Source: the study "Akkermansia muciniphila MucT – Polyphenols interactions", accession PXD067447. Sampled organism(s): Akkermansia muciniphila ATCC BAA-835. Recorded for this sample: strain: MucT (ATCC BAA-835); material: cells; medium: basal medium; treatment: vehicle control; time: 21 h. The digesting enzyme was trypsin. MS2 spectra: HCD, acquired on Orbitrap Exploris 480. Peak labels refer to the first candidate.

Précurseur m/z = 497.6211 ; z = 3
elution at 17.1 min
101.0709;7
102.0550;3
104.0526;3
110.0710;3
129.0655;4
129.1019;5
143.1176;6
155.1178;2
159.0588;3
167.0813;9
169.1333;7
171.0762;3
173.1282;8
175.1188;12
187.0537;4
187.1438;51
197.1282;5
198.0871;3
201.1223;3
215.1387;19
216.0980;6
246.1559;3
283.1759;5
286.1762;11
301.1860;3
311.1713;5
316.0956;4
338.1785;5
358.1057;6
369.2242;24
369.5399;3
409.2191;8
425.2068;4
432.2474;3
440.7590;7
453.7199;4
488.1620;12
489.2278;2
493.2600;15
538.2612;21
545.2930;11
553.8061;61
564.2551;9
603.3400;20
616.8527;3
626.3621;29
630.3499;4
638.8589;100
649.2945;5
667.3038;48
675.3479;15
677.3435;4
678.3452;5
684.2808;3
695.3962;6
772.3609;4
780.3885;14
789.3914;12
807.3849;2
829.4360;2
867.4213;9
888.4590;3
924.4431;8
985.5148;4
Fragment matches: y1 = 175.1188 | y7(2+) = 440.7590 | y9(2+) = 553.8061 | y10(2+) = 603.3400 | y11(2+) = 638.8589 | y12(2+) = 695.3962 | b2 = 215.1387 | b3 = 286.1762 | y7-NH3(2+) = 432.2474 | y9-NH3(2+) = 545.2930 | y11-NH3(2+) = 630.3499 | b2-H2O = 197.1282 | a2 = 187.1438 | imm E = 102.0550 | imm H = 110.0710
First choice: TLAVPEHLRTPTR (99%)
PTMs: none | Molecular formula: C65H111N21O19 | Theoretical neutral mass: 1489.8365 Da | Precursor mass error: +3.3 ppm | Protein: Replication-associated recombination protein A (Amuc_0027, B2UL85) | Protein positions: 376-388 | Taxon: Akkermansia muciniphila | Precursor neutral mass: 1489.841 Da | Order not shown by the fragments: P5-E6, H7-T12
Probably co-isolated: AGSLEEYAR, 2+, precursor 498.24. Ions: b2 = 129.0655 | b3 = 216.0980 | y2 = 246.1559 | y3 = 409.2191 | y4 = 538.2612 | y5 = 667.3038 | y6 = 780.3885 | y7 = 867.4213 | y8 = 924.4431